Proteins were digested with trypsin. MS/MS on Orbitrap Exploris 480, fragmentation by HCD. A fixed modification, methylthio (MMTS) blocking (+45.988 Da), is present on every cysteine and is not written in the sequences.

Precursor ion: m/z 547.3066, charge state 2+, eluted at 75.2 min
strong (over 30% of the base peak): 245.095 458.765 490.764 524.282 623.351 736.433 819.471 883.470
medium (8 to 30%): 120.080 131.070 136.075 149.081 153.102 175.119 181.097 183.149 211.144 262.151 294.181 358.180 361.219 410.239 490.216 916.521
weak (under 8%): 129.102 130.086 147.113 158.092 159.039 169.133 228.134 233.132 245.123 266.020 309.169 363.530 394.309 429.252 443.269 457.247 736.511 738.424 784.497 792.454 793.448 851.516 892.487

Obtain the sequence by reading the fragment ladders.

The neutral mass is 1092.599 Da for the 2+ precursor at m/z 547.3066.

Take water plus a proton (19.018) as the start and read the y series from the C-terminus:
y1 175.119: +156.101 = R
y2 262.151: +87.032 = S
y3 361.219: +99.068 = V
y4 524.282: +163.063 = Y
y5 623.351: +99.069 = V
y6 736.433: +113.082 = L/I
y7 883.470: +147.037 = M(+15.99)
Taking the last y ion from MH+ leaves 210.14 = a gap, perhaps L/I + P

b series, N-terminal residue first, counted from a proton (1.007):
b2 211.144: +210.137 = a gap, perhaps L/I + P
b3 358.180: +147.036 = M(+15.99)

These singly charged ions give only part of the sequence: <gap 210.137>M[+15.9949]LVYVSR. L stands for leucine or isoleucine, which have the same mass.

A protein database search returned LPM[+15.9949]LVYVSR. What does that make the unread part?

LP accounts for the 210.137 gap (calc. 210.137).
The peptide's calculated mass is 1092.600 Da.

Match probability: 99%
Peak annotations:
ion	m/z
y6	736.433
y8++	490.764
y7-CH4SO	819.471
y4	524.282
y5	623.351
PM[+15.9949] internal	245.095
y8-CH4SO++	458.765
y7	883.470
y8-CH4SO	916.521
a2	183.149
y1	175.119
b3-CH4SO	294.181
b3	358.180
b2	211.144
y3	361.219
y2	262.151
immonium Y	136.075
PM[+15.9949]LV internal	457.247
y2-NH3	245.123
y1-NH3	158.092